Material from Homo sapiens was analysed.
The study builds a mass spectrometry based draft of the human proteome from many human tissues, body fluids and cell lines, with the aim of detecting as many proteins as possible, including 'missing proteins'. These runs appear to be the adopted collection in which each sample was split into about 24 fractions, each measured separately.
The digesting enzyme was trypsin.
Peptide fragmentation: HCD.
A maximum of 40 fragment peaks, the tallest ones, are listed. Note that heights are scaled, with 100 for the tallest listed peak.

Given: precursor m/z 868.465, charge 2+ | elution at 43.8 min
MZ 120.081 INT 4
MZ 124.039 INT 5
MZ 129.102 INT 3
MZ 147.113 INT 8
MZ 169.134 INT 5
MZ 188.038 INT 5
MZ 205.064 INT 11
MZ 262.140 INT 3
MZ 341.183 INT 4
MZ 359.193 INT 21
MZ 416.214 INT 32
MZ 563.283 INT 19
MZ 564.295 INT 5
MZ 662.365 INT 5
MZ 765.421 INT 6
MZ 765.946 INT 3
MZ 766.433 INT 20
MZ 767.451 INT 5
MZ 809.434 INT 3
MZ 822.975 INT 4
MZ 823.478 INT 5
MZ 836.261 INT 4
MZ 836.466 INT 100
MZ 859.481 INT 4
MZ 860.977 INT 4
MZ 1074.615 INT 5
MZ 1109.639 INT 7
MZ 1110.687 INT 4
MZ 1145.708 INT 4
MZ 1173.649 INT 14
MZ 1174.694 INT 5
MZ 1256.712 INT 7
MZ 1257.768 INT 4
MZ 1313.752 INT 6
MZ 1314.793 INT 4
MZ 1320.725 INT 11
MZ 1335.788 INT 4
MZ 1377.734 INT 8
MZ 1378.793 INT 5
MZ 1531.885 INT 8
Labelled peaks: 120.08 (F immonium), 129.10 (y1-H2O), 147.11 (y1), 205.06 (b2), 262.14 (y2), 341.18 (y3-H2O), 359.19 (y3), 416.21 (y4), 563.28 (y5), 766.43 (y14^2), 836.47 (p-CH4SO^2), 1173.65 (b11), 1256.71 (b12-CH4SO), 1320.73 (b12), 1377.73 (b13)
Call: GM(ox)PVTARVVFVFGPDK
Probability correct: 90%
Molecular formula: C80H126N20O21S; Calculated mass: 1734.9127 Da; Share of listed intensity explained: 69%; Backbone bonds with an ion: 6 of 15; Protein: Peroxiredoxin-6 (PRDX6, P30041); Measured neutral mass: 1734.915 Da; Order taken from the database: G1-M2, P3-V11